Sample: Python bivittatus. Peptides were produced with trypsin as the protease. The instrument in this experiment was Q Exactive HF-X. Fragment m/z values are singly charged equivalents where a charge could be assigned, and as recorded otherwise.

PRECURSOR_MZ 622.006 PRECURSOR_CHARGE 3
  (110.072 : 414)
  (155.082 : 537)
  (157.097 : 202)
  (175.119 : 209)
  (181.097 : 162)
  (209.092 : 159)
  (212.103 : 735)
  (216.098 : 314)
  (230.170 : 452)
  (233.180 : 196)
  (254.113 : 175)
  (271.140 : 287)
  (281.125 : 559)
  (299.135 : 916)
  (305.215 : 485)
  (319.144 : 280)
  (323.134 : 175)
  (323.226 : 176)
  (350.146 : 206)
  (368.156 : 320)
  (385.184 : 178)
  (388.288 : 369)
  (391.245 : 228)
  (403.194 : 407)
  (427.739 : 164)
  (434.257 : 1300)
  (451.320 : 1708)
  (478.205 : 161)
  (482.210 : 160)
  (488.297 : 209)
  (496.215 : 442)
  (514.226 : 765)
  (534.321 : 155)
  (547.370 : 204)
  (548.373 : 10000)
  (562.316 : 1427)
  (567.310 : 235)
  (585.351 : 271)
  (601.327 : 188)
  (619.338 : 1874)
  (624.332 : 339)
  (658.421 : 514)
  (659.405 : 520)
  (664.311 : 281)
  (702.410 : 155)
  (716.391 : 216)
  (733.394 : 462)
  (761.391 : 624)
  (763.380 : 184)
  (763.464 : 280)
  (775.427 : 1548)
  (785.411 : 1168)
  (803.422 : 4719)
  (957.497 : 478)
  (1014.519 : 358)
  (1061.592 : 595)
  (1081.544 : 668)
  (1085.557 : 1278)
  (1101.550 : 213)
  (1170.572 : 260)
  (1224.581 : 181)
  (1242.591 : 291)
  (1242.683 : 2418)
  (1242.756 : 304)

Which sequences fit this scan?
(tmtpro)-EQGPSPGGSSQPK(tmtpro)
Assignment confidence: very strong
Other candidates: -

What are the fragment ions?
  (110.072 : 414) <unknown>
  (155.082 : 537) <int. GP>
  (157.097 : 202) <unknown>
  (175.119 : 209) <unknown>
  (181.097 : 162) <unknown>
  (209.092 : 159) <unknown>
  (212.103 : 735) <int. PGG>
  (216.098 : 314) <int. SQ>
  (230.170 : 452) <unknown>
  (233.180 : 196) <unknown>
  (254.113 : 175) <unknown>
  (271.140 : 287) <unknown>
  (281.125 : 559) <unknown>
  (299.135 : 916) <int. SPGG>
  (305.215 : 485) <tag ion>
  (319.144 : 280) <unknown>
  (323.134 : 175) <unknown>
  (323.226 : 176) <unknown>
  (350.146 : 206) <unknown>
  (368.156 : 320) <unknown>
  (385.184 : 178) <unknown>
  (388.288 : 369) <unknown>
  (391.245 : 228) <unknown>
  (403.194 : 407) <unknown>
  (427.739 : 164) <unknown>
  (434.257 : 1300) <b1>
  (451.320 : 1708) <y1>
  (478.205 : 161) <unknown>
  (482.210 : 160) <unknown>
  (488.297 : 209) <unknown>
  (496.215 : 442) <unknown>
  (514.226 : 765) <int. PGGSSQ>
  (534.321 : 155) <a2>
  (547.370 : 204) <unknown>
  (548.373 : 10000) <y2>
  (562.316 : 1427) <b2>
  (567.310 : 235) <unknown>
  (585.351 : 271) <unknown>
  (601.327 : 188) <b3-H2O>
  (619.338 : 1874) <b3>
  (624.332 : 339) <unknown>
  (658.421 : 514) <y3-H2O>
  (659.405 : 520) <y3-NH3>
  (664.311 : 281) <unknown>
  (702.410 : 155) <unknown>
  (716.391 : 216) <b4>
  (733.394 : 462) <unknown>
  (761.391 : 624) <unknown>
  (763.380 : 184) <unknown>
  (763.464 : 280) <y4>
  (775.427 : 1548) <a5>
  (785.411 : 1168) <b5-H2O>
  (803.422 : 4719) <b5>
  (957.497 : 478) <b7>
  (1014.519 : 358) <b8>
  (1061.592 : 595) <y8>
  (1081.544 : 668) <unknown>
  (1085.557 : 1278) <unknown>
  (1101.550 : 213) <b9>
  (1170.572 : 260) <b10-H2O>
  (1224.581 : 181) <unknown>
  (1242.591 : 291) <unknown>
  (1242.683 : 2418) <unknown>
  (1242.756 : 304) <unknown>

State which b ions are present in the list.
b1, b2, b3, b4, b5, b7, b8 and b9.

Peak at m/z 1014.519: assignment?
That's b8 at m/z 1014.519, in other words the first 8 residues (EQGPSPGG), charge 1+.